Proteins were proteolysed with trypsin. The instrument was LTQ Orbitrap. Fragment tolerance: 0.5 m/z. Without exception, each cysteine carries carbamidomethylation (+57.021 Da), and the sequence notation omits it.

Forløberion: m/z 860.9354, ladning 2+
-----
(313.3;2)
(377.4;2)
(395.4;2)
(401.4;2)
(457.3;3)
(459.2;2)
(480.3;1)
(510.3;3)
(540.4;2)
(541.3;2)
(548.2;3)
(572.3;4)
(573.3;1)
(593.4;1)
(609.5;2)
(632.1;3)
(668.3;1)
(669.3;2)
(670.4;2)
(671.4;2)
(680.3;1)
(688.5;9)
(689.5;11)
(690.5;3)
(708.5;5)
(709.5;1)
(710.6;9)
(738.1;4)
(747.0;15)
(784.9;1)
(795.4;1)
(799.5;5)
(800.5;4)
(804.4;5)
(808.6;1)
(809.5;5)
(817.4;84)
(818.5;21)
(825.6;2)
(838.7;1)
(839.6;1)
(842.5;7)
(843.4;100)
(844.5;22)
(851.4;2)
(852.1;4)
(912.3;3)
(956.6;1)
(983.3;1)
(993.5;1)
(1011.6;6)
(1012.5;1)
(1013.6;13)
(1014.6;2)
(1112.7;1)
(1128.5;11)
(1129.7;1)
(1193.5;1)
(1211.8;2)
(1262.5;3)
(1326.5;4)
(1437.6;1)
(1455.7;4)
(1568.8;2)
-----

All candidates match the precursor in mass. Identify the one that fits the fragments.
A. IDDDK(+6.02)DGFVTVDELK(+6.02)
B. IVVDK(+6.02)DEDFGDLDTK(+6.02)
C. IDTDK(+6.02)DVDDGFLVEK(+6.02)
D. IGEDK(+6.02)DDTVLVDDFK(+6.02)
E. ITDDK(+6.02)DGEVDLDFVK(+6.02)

A; IDDDK(+6.02)DGFVTVDELK(+6.02). The b and y ion matches total 24 for A, 4 for B, 7 for C, 3 for D and 5 for E.

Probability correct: 0.99
Fragment assignments:
510.3  y4
710.6  y6
809.5  y7
1013.6  y9
1128.5  y10
632.1  y11++
689.5  y12++
747.0  y13++
804.4  y14++
708.5  b6
912.3  b8
1011.6  b9
1211.8  b11
1326.5  b12
1455.7  b13
1568.8  b14
377.4  y3-H2O
738.1  y13-H2O++
852.1  precursor-H2O++
709.5  b6 isotope
1012.5  b9 isotope
1014.6  y9 isotope